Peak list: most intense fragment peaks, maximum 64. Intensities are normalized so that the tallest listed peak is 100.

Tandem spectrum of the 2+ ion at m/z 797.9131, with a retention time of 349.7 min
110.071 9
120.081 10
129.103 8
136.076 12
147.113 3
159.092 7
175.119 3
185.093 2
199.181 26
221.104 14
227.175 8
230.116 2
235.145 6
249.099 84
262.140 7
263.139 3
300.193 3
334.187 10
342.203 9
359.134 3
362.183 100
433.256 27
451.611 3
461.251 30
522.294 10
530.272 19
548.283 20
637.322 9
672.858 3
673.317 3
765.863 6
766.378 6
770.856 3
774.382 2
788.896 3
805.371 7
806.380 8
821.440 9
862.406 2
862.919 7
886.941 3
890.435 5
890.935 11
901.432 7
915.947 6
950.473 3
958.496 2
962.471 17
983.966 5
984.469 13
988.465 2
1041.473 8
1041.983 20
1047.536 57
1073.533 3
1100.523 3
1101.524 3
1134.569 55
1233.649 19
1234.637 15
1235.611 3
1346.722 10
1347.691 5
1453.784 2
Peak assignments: y_1 +K 147.113 | y_2 +D 262.140 | y_4 +FL 522.294 | y_5 +D 637.322 | y_7 +AL 821.440 | y_8 +E 950.473 | y_9 +P 1047.536 | y_10 +S 1134.569 | y_11 +V 1233.649 | y_12 +L 1346.722 | b_2 +(pyro)-QH 249.099 | b_3 +L 362.183 | b_4 +V 461.251 | b_5 +S 548.283 | b_7 +PE 774.382 | b_9 +AL 958.496 | b_10 +D 1073.533 | y_1-H2O 129.103 | b_5-H2O 530.272 | a_2 221.104 | a_3 334.187 | a_4 433.256 | p-H2O++ 788.896 | SP internal 185.093 | LVS internal 300.193 | PEALDF internal 673.317 | imm(H) 110.071 | imm(F) 120.081
Likeliest peptide: (pyro)-QHLVSPEALDFLDK
How sure: confident
Alternatives: none close
PTMs: cyclisation to pyroglutamate on the N-terminus
Chemical formula: C73H111N17O23
Theoretical neutral mass: 1593.8039 Da
Observed mass: 1593.812 Da
Order taken from the database: Q1-H2, A8-L9, F11-L12

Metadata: The biological material was derived from Homo sapiens. Conditions of this sample: extract: multidrug inhibitor bead kinase enrichment; method: 2 m monolithic silica-C18 column, Q Exactive. Fragmentation | HCD.